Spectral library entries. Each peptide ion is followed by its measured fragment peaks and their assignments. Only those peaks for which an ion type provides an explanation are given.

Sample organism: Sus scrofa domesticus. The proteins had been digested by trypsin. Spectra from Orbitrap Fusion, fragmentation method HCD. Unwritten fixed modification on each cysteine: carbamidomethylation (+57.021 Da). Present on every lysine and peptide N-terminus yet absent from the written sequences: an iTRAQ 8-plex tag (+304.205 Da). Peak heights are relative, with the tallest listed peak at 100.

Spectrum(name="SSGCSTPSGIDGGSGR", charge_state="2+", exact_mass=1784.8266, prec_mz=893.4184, mz=[158.09, 175.12, 232.14, 392.24, 416.19, 433.22, 461.26, 470.22, 479.27, 536.29, 548.24, 668.33, 696.32, 718.35, 755.37, 765.35, 783.35, 856.41, 866.39, 884.41, 902.43, 1003.48, 1090.50, 1307.55, 1353.60, 1394.59, 1395.59], height=[5, 13, 4, 16, 4, 100, 6, 5, 5, 4, 9, 5, 6, 6, 4, 4, 6, 8, 8, 17, 35, 4, 8, 8, 7, 9, 10], assignment=["y1-NH3", "y1", "y2", "b1", "y5-NH3", "y5", "b2-H2O", "int PSGID", "b2", "b3", "y6", "a4", "b4", "y8", "a5", "b5-H2O", "b5", "a6", "b6-H2O", "b6", "y10", "y11", "y12", "y14", "b11", "y15", "y15 13C"])
How sure: 99%

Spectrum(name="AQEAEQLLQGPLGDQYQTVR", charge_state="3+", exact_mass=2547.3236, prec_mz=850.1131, mz=[136.08, 175.12, 376.24, 504.30, 633.35, 704.38, 794.42, 833.43, 909.44, 933.49, 961.49, 966.47, 1074.57, 1176.59, 1187.65, 1233.62, 1344.66], height=[47, 52, 41, 30, 49, 45, 39, 45, 17, 13, 100, 54, 35, 36, 15, 49, 17], assignment=["immonium Y", "y1", "b1", "b2", "b3", "b4", "y6", "b5", "y7", "a6", "b6", "y8", "b7", "y10", "b8", "y11", "y12-NH3"])
How sure: 99%

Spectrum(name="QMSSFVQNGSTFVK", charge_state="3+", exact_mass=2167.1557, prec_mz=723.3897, mz=[172.07, 228.13, 243.11, 300.13, 433.27, 451.31, 536.31, 550.38, 564.31, 633.33, 634.32, 651.33, 697.45, 710.38, 720.36, 738.37, 798.50, 857.44, 867.43, 885.43, 942.55, 956.51, 984.51, 1056.60, 1112.57], height=[6, 7, 6, 6, 52, 100, 5, 55, 22, 8, 4, 16, 27, 6, 39, 36, 16, 20, 24, 59, 8, 6, 40, 5, 14], assignment=["int NG", "int VQ", "int QN", "int QNG", "b1", "y1", "a2", "y2", "b2", "b3-H2O", "b3-NH3", "b3", "y3", "a4", "b4-H2O", "b4", "y4", "a5", "b5-H2O", "b5", "y6", "a6", "b6", "y7", "b7"])
How sure: 99%